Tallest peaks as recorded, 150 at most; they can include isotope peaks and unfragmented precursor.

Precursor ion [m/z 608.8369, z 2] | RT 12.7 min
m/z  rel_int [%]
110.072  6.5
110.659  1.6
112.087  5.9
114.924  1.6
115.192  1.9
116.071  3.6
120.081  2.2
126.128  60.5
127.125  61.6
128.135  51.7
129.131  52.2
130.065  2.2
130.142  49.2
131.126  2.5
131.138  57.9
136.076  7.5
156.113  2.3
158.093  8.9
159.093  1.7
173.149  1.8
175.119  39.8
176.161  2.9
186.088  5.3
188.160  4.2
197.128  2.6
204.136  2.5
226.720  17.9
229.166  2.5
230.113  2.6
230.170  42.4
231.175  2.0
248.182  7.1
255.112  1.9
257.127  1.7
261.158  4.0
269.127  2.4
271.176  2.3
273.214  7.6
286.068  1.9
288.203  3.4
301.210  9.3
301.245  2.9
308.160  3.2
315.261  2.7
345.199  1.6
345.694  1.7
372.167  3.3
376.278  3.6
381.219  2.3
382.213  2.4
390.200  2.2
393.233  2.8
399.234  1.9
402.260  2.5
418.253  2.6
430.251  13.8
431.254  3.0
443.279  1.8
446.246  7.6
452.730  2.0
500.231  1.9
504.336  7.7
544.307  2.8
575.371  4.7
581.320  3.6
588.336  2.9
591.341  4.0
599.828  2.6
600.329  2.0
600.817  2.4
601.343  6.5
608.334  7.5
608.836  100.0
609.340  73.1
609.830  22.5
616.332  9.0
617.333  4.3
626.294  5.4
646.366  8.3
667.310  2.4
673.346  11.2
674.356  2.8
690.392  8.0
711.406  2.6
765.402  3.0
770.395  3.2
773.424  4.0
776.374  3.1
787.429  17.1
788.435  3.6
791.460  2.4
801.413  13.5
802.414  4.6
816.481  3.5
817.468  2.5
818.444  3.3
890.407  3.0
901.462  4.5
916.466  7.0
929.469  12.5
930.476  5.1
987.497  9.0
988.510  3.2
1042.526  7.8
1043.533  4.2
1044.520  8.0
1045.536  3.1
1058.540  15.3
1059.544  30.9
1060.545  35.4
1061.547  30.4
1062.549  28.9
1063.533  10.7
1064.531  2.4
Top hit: [TMT6plex]-AEWGQQIR
Probability: 90%
Modifications: a TMT 6/10/11-plex tag on the N-terminus; Molecular formula: C51[13C]4H86N15[15N]O15; Error: +2.4 ppm; Explained intensity: 65%; Measured neutral mass: 1215.659 Da
Labelled peaks: 175.119 = y1; 288.203 = y2; 601.343 = y5; 787.429 = y6; 916.466 = y7; 301.210 = b1; 430.251 = b2; 616.332 = b3; 673.346 = b4; 801.413 = b5; 929.469 = b6; 158.093 = y1-NH3; 271.176 = y2-NH3; 399.234 = y3-NH3; 770.395 = y6-NH3; 273.214 = a1; 402.260 = a2; 588.336 = a3; 773.424 = a5; 901.462 = a6; 599.828 = prec-H2O++; 608.836 = prec++; 372.167 = int(WGQ); 500.231 = int(WGQQ); 112.087 = imm R-NH3; 159.093 = imm W; 230.170 = whole tag; 126.128 = tag reporter; 127.125 = tag reporter; 128.135 = tag reporter; 129.131 = tag reporter; 130.142 = tag reporter; 131.138 = tag reporter; 231.175 = whole tag isotope; 431.254 = b2 isotope; 600.329 = prec-H2O++ isotope; 609.340 = prec++ isotope; 617.333 = b3 isotope; 674.356 = b4 isotope; 788.435 = y6 isotope; 802.414 = b5 isotope; 930.476 = b6 isotope

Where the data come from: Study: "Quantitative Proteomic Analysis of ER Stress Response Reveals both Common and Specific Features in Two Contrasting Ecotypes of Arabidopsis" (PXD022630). The sample material stems from Arabidopsis thaliana. Recorded for this sample: material: whole seedlings. Protein digestion was performed with trypsin. Acquisition: HCD on Q Exactive.